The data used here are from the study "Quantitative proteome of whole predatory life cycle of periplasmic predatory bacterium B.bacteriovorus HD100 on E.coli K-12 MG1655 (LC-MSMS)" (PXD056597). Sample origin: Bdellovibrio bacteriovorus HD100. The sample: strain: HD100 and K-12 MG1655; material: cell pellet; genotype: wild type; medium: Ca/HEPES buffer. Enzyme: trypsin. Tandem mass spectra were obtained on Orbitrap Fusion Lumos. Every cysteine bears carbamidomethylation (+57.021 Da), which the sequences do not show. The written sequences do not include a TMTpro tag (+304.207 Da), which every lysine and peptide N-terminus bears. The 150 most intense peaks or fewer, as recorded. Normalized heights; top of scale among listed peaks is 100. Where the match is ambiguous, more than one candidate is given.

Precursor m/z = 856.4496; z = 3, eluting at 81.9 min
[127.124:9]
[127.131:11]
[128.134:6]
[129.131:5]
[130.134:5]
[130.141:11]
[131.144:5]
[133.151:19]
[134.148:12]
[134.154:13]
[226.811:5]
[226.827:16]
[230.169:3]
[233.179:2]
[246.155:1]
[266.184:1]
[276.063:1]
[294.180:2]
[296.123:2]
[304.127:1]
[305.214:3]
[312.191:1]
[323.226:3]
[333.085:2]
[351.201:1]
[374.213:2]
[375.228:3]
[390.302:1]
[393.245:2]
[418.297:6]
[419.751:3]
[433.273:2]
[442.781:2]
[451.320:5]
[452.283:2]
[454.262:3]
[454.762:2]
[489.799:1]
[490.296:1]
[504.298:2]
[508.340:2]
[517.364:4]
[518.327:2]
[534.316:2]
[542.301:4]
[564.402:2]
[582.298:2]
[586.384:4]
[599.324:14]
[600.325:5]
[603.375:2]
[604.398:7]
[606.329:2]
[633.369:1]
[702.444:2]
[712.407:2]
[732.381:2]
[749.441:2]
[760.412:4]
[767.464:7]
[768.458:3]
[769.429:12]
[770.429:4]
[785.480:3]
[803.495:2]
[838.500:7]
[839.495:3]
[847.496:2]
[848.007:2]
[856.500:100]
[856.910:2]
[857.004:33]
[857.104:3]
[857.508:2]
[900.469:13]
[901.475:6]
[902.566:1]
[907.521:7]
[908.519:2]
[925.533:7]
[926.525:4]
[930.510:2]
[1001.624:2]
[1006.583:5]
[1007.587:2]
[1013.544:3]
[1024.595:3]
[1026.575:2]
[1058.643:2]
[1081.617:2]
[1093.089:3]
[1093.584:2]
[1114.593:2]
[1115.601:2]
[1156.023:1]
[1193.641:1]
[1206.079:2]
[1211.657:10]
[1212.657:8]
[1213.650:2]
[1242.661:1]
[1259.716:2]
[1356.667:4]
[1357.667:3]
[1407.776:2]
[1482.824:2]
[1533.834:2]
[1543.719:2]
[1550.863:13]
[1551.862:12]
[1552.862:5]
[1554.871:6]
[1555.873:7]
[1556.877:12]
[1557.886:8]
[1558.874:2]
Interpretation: IVSYASVGCDPTIMGIGPAGAAR [high, 99%]
PTMs: only the fixed ones
Molecular formula: C105[13C]7H184N28[15N]2O34S2
Mass error: +2.4 ppm
Bond coverage: 18 of 22
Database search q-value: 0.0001
Taxon: Bdellovibrio bacteriovorus
Fragment annotation:
127.124  reporter
127.131  reporter
128.134  reporter
129.131  reporter
130.134  reporter
130.141  reporter
131.144  reporter
133.151  reporter
134.148  reporter
134.154  reporter
246.155  y2
276.063  int CD
294.180  int PTI-H2O
305.214  cleaved tag
312.191  int PTI
333.085  int GCD
374.213  y4
390.302  a1
418.297  b1
517.364  b2
542.301  y6
582.298  y7-NH3
586.384  b3-H2O
599.324  y7
600.325  y7+i
604.398  b3
606.329  y13(2+)
712.407  y8
749.441  b4-H2O
767.464  b4
769.429  y9
770.429  y9+i
838.500  b5
900.469  y10
901.475  y10+i
907.521  b6-H2O
908.519  b6-H2O+i
925.533  b6
1006.583  b7-H2O
1007.587  b7-H2O+i
1013.544  y11
1024.595  b7
1081.617  b8
1114.593  y12
1115.601  y12+i
1193.641  y13-H2O
1211.657  y13
1212.657  y13+i
1356.667  b10
1357.667  b10+i
1543.719  y16